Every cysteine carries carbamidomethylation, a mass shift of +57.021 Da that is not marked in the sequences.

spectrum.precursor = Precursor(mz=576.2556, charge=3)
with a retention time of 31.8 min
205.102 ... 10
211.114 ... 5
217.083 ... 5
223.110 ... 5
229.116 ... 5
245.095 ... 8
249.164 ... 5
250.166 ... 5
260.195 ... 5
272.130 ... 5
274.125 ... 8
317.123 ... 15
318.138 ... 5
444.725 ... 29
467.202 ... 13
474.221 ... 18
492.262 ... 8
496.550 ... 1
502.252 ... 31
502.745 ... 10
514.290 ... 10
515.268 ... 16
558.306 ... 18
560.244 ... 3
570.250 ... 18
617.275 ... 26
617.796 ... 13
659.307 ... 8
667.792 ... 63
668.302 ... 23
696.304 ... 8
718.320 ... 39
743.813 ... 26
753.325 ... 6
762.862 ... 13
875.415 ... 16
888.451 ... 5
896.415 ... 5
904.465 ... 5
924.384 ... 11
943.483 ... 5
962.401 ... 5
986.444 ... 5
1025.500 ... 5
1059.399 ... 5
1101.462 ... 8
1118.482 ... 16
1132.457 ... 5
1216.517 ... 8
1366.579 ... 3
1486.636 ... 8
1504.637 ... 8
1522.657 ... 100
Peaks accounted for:
888.451,y7+
444.725,y7++
502.252,y8++ +D
617.275,y10++ +DD
667.792,y11++ +T
718.320,y12++ +T
1522.657,y13+ +S
986.444,y8-NH3+
1101.462,y9-NH3+
1216.517,y10-NH3+
1504.637,y13-H2O+
753.325,y13-NH3++
570.250,precursor-H2O+++
217.083,internal TD
229.116,internal EV
Possible peptides:
1. GFSTTDDDEEVARER (fairly high)
Calculated monoisotopic mass: 1725.7442 Da
Mass error: +0.5 ppm
Explained intensity: 50%
Bonds covered: 6 of 14
Precursor neutral mass: 1725.745 Da
Order taken from the database: G1-F2, E9-R15

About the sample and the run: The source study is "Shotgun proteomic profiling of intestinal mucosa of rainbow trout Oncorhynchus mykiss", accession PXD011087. The sample originates from Oncorhynchus mykiss. Recorded for this sample: material: posterior intestinal mucosa; treatment: mock exposure (sterile tryptic soya broth); time: 3 days post exposure; extract: FASP tryptic digest. enzyme=trypsin. MS instrument: TripleTOF 5600.